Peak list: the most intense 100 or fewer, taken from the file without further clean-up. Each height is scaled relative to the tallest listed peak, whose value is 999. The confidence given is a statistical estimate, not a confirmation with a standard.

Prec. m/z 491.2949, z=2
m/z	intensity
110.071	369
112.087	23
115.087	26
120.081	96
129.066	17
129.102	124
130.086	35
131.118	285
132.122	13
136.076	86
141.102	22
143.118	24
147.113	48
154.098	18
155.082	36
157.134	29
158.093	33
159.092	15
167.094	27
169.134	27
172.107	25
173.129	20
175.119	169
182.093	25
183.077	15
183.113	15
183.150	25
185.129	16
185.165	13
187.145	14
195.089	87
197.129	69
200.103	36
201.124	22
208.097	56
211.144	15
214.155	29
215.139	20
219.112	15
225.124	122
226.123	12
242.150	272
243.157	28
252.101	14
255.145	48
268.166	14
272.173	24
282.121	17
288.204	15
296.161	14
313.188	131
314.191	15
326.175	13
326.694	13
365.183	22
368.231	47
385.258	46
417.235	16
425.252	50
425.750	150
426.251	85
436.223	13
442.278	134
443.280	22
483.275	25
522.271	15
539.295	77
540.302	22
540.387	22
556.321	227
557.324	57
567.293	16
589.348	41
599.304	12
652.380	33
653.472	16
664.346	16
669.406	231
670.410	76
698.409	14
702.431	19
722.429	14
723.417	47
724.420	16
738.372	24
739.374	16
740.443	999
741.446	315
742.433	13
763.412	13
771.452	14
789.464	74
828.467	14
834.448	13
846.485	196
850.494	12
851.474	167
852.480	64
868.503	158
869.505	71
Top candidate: IQALNGPLR
Estimated confidence: near certain
Theoretical neutral mass: 980.5767 Da
Intensity explained: 61%
Cleavages seen: 8 of 8
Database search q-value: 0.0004
Protein: Tenascin (TNC, P24821)
Location: 1955-1963
Protein's organism: Homo sapiens
Observed mass: 980.575 Da
Stretches of unproven order: none
Ion assignments:
| m/z | ion |
|---|---|
| 112.087 | immonium R-NH3 |
| 155.082 | internal-GP |
| 157.134 | internal-AL-CO |
| 158.093 | y1-NH3 |
| 172.107 | internal-QA-CO |
| 175.119 | y1 |
| 183.150 | internal-PL-CO |
| 185.129 | internal-AL |
| 200.103 | internal-QA |
| 211.144 | internal-PL |
| 214.155 | a2 |
| 225.124 | b2-NH3 |
| 242.150 | b2 |
| 268.166 | internal-GPL |
| 288.204 | y2 |
| 296.161 | b3-NH3 |
| 313.188 | b3 |
| 314.191 | b3 isotope |
| 326.694 | y6-NH3++ |
| 368.231 | y3-NH3 |
| 385.258 | y3 |
| 425.252 | y4-NH3 |
| 442.278 | y4 |
| 443.280 | y4 isotope |
| 539.295 | y5-NH3 |
| 540.302 | y5-NH3 isotope |
| 556.321 | y5 |
| 557.324 | y5 isotope |
| 652.380 | y6-NH3 |
| 669.406 | y6 |
| 670.410 | y6 isotope |
| 723.417 | y7-NH3 |
| 724.420 | y7-NH3 isotope |
| 740.443 | y7 |
| 741.446 | y7 isotope |
| 789.464 | b8-H2O |
| 851.474 | y8-NH3 |
| 852.480 | y8-NH3 isotope |
| 868.503 | y8 |
| 869.505 | y8 isotope |

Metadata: Sample organism: Homo sapiens. Sample conditions: material: integrin adhesion complexes from keratinocytes; time: 72 h culture; extract: DTBP-crosslinked integrin adhesion complex isolation, in-gel trypsin digestion. The peptides come from proteins digested with trypsin. The mass spectrometer was Q Exactive HF.